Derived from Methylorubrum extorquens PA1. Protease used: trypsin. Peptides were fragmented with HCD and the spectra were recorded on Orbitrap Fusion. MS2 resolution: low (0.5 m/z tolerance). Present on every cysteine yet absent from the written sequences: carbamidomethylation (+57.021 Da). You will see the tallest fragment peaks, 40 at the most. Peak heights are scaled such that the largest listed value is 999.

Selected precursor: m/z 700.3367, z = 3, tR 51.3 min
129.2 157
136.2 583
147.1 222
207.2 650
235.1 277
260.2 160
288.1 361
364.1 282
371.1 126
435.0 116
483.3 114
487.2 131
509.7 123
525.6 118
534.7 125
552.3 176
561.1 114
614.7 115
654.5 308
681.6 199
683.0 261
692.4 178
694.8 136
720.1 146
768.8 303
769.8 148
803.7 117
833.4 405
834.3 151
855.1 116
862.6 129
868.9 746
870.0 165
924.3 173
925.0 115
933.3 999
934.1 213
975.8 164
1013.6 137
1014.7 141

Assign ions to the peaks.
147.1 y1, 260.2 y2, 552.3 y4, 483.3 y8^2, 654.5 y11^2, 768.8 y13^2, 933.3 y16^2, 1014.7 y17^2, 235.1 b2, 364.1 b3, 207.2 a2, 136.2 Y immonium

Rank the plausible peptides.
1. AYEAEVEREGNAVEYEIK, 99%

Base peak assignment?
The peak at m/z 933.3 comes from y16^2, that is, the last 16 residues (EAEVEREGNAVEYEIK), charge 2+.

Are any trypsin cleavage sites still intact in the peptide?
Uncut after R8; total 1.

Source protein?
PepSY domain-containing protein (KEC54_22350, A0AAX3WCC1), residues 167 to 184; it is shared, with other genes numbering 2.